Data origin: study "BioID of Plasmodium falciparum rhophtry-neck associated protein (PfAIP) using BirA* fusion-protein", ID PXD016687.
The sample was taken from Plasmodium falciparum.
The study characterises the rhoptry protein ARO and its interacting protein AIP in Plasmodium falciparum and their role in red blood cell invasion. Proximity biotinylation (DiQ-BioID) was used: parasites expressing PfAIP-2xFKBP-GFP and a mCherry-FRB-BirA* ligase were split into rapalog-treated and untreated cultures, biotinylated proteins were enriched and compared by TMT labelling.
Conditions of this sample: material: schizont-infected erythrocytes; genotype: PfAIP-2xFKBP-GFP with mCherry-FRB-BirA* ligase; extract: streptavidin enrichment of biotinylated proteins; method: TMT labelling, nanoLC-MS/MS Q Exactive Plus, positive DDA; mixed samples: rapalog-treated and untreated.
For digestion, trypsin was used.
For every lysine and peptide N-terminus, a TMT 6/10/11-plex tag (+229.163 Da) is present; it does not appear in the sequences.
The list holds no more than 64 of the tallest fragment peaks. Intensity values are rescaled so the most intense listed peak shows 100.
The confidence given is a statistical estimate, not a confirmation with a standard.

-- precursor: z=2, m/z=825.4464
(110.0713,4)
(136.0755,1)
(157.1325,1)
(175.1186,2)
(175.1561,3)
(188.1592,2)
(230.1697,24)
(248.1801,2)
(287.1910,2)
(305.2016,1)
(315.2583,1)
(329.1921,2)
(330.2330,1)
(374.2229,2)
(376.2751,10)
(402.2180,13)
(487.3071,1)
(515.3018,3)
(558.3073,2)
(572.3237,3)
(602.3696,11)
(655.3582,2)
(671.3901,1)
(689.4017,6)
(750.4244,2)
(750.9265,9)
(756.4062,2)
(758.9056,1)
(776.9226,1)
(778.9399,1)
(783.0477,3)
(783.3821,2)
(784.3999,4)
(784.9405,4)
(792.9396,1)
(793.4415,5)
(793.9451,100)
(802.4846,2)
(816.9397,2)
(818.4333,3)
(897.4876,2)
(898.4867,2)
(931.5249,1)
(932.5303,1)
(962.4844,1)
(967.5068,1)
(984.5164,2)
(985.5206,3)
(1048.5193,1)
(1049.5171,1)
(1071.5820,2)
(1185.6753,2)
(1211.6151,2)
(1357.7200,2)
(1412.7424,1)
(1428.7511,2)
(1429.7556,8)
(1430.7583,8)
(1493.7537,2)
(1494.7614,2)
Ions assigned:
ion	m/z
whole tag	230.1697
b1	287.1910
a2	374.2229
y1	376.2751
b2	402.2180
a3	487.3071
b3	515.3018
b4	572.3237
y3	602.3696
b5-CH4SO	655.3582
y4-H2O	671.3901
y4	689.4017
b6-CH4SO	784.3999
precursor-CH4SO 2+	793.4415
y5	802.4846
b7-CH4SO	897.4876
y6	931.5249
b8-CH4SO	984.5164
b8	1048.5193
y8-CH4SO	1071.5820
Shortlist:
1. GDLGM[Oxidation]EISPEK (almost certain)
PTMs: oxidation on M5 | Elemental formula: C65[13C]8H122N14[15N]2O24S | Theoretical neutral mass: 1648.8748 Da | Bond coverage: 9 of 10 | Protein match: Pyruvate kinase (PF3D7_0626800, C6KTA4) | Protein positions: 280-290 | Measured neutral mass: 1648.878 Da